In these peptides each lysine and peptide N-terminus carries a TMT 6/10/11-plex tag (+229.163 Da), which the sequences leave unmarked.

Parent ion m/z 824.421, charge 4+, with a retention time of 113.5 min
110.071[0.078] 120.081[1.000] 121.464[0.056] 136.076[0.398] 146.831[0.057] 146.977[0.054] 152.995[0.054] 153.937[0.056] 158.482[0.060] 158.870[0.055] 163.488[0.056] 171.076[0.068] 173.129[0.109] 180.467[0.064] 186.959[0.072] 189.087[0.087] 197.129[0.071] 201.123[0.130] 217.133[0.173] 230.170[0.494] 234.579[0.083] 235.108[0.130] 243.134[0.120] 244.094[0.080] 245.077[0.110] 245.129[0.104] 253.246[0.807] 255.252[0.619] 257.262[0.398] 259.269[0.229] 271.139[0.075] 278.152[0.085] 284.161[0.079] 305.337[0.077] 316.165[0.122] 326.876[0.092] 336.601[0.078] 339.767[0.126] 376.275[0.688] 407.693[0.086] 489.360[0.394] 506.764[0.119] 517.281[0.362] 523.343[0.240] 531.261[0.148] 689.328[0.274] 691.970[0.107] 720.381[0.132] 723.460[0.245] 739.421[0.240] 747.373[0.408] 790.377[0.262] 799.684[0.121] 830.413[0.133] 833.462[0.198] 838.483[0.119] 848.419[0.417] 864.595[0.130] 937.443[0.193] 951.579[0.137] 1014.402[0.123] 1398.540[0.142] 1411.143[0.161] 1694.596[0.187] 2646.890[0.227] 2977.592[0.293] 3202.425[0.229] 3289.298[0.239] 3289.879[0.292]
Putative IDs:
- ATN[+0.9840]GDTFLGGEDFDNALLDFLVSEFK - strong
Calculated monoisotopic mass: 3293.6386 Da
Backbone bonds with an ion: 8 of 25
Order taken from the database: A1-N3, G4-D5, L8-L21, S23-E24
Fragment annotation:
imm. F: 120.081
y1: 376.275
intact tag: 230.170
b3: 517.281
b5: 689.328
b6: 790.377
y4: 739.421
y2: 523.343
b7: 937.443
y5: 838.483
int. GGE: 244.094

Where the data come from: The sample material stems from Lathyrus oleraceus subsp. oleraceus. Recorded for this sample: material: seed protein isolate. Peptides were generated by digestion with trypsin. What were the spectra measured on? Q Exactive.